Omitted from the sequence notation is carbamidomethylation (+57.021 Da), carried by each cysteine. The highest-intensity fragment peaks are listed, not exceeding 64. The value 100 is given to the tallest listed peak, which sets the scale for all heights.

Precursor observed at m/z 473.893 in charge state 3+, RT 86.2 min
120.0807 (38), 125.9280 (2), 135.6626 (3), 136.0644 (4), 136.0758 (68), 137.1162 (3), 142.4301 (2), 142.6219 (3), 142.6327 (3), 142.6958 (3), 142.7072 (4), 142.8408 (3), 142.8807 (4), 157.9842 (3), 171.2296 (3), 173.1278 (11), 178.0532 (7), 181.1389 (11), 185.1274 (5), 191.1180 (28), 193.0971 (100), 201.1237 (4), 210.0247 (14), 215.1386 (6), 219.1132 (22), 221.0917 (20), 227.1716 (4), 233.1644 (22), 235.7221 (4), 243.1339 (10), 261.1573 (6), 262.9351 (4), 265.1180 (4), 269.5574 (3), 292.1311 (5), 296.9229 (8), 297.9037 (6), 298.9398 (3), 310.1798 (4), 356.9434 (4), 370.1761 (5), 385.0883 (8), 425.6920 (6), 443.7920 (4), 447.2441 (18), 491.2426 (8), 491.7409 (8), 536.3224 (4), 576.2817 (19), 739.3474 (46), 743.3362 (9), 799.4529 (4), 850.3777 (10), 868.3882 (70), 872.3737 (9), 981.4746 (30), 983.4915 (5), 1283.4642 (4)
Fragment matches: y1 181.1389; y2 310.1798; y3 447.2441; y4 576.2817; y5 739.3474; y5^2+ 370.1761; y6 868.3882; y7 981.4746; y7^2+ 491.2426; b2 221.0917; b3 292.1311; y6-H2O 850.3777; y6-H2O^2+ 425.6920; a2 193.0971; int AF-CO 191.1180; int IE-CO 215.1386; int AF 219.1132; int FI-CO 233.1644; int IE 243.1339; int FI 261.1573; immonium F 120.0807; immonium Y 136.0758; y7^2+ M+1 491.7409
Suggested sequence: GYAFIEYEHER[+6.0201], very strong
Modified residues: a heavy SILAC label on R11
Formula: C59[13C]6H88N16O20
Calculated mass: 1418.6562 Da
Share of listed intensity explained: 77%
Backbone bonds with an ion: 9 of 10
Organism: Homo sapiens

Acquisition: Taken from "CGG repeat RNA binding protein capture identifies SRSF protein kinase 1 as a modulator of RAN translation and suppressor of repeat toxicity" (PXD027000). The analysed material came from Homo sapiens. Sample conditions: strain: HEK293T; material: cells; extract: FLAG pull-down of PP7-tagged RNA. The sample was digested using trypsin. MS/MS on Orbitrap Fusion, fragmentation by HCD.